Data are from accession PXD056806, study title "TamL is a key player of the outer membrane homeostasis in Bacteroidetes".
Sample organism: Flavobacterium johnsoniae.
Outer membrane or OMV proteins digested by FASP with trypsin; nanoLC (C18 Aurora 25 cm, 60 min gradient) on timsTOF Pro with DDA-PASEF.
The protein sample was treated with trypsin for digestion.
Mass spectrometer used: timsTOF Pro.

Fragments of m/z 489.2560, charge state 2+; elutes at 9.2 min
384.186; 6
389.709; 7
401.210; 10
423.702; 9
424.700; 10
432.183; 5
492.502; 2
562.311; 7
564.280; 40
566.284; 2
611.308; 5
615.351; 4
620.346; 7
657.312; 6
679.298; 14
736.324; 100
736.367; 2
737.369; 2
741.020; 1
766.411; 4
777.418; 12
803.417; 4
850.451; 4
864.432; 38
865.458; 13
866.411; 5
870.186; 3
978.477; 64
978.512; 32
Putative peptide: LKGDYPER
Certainty: 0.99
Alternative assignments: none close
Molecular formula: C43H68N12O14
Precursor mass error: -0.4 ppm
Matched intensity: 53%
Bond coverage: 5 of 7
Protein: DNA ligase (ligA, A5FE87)
Residues: 157-164
Species: Flavobacterium johnsoniae
Stretches of unproven order: P6-R8
Labelled peaks: 384.186 (y3-NH3), 401.210 (y3), 423.702 (y7-H2O^2+), 564.280 (y4), 657.312 (b6-NH3), 679.298 (y5), 736.324 (y6), 864.432 (y7)